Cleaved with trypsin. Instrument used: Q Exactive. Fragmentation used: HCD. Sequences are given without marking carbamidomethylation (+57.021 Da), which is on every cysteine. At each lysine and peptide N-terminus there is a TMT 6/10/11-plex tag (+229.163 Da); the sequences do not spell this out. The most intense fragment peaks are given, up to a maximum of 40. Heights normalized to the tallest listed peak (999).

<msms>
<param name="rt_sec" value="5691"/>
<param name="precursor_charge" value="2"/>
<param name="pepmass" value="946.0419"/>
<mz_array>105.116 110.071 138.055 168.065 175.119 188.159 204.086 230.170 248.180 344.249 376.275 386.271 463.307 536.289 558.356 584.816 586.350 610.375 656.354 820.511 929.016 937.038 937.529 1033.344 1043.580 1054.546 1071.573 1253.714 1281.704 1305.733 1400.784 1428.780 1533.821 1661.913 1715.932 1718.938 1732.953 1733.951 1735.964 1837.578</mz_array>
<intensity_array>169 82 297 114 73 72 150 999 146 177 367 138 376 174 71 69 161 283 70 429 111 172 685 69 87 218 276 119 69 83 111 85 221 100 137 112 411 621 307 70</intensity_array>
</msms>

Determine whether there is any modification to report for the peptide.
No modification to report.

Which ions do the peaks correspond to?
376.275: y1
463.307: y2
610.375: y3
820.511: y5
1305.733: y10
386.271: b1
586.350: b3
1071.573: b8
536.289: b8++
584.816: b9++
1281.704: b10
1428.780: b11
656.354: b4-NH3
1054.546: b8-NH3
558.356: a3
1043.580: a8
1253.714: a10
1400.784: a11
937.038: p-H2O++
937.529: p-NH3++
230.170: tag ion

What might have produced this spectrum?
* RAESLNGNPLFSK, secure, 99%

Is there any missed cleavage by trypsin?
Count: 1. Location: after R1.

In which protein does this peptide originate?
Ferrochelatase, mitochondrial (Fech, P22315), residues 366 to 378.

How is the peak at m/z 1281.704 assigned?
The signal at m/z 1281.704 is annotated b10: the first 10 residues (RAESLNGNPL), charge 1+.

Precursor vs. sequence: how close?
The deviation from the calculated m/z of 946.0437 is -1.9 ppm.